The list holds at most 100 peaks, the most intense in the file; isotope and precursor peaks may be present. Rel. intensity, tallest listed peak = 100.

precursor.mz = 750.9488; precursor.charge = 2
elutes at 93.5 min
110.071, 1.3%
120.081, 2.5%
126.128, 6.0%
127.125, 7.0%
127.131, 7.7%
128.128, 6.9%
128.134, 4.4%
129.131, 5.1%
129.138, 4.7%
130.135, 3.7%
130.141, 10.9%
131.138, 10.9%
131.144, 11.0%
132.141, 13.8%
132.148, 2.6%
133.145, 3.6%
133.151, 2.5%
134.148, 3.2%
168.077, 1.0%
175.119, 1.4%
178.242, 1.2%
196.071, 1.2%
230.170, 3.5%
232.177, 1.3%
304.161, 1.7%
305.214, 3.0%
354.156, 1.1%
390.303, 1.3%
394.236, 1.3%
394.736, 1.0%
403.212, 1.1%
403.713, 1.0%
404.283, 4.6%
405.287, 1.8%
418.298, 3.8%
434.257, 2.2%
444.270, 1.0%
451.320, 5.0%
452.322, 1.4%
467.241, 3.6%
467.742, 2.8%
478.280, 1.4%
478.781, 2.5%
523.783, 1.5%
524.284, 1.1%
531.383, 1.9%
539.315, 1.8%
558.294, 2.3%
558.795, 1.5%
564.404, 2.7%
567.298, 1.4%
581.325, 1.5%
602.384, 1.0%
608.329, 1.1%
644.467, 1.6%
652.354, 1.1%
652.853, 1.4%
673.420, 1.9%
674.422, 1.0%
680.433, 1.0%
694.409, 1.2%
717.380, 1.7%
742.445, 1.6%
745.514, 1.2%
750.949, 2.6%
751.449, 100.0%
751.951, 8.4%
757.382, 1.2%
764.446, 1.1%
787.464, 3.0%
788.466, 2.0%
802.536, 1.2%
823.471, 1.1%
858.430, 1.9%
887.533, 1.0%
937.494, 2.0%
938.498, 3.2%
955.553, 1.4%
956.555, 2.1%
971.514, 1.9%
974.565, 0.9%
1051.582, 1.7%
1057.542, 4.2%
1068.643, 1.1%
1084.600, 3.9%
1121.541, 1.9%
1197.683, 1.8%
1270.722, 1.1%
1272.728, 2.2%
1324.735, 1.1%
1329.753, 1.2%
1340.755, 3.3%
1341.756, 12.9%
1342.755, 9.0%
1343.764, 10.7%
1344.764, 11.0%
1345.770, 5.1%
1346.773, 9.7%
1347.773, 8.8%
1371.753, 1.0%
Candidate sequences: {"(tmtpro)-EFLQDLK(tmtpro)": "90%"}
Modifications: a TMTpro tag on the N-terminus and a TMTpro tag on K7; Monoisotopic mass: 1499.8845 Da; Mass error: -1.0 ppm; Backbone bonds with an ion: 5 of 6; From protein: Acidic fibroblast growth factor intracellular-binding protein (FIBP, O43427); Organism: Homo sapiens; Precursor neutral mass: 1499.883 Da; Residues the ladder does not order: Q4-D5
Interpreted peaks: 451.32: y(1) | 564.40: y(2) | 434.26: b(1) | 581.33: b(2) | 694.41: b(3) | 937.49: b(5) | 750.95: p^2 | 120.08: imm. F | 305.21: intact tag | 126.13: reporter | 127.13: reporter | 127.13: reporter | 128.13: reporter | 128.13: reporter | 129.13: reporter | 129.14: reporter | 130.14: reporter | 130.14: reporter | 131.14: reporter | 131.14: reporter | 132.14: reporter | 132.15: reporter | 133.15: reporter | 133.15: reporter | 134.15: reporter | 452.32: y(1)+i

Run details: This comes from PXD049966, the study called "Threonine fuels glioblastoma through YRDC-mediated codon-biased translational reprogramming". Sample origin: Homo sapiens. Recorded for this sample: strain: GSC456; material: glioblastoma stem cells; health: glioblastoma; fraction: 04. The proteins had been digested by trypsin. Fragment spectra were generated by HCD and measured on Orbitrap Fusion Lumos.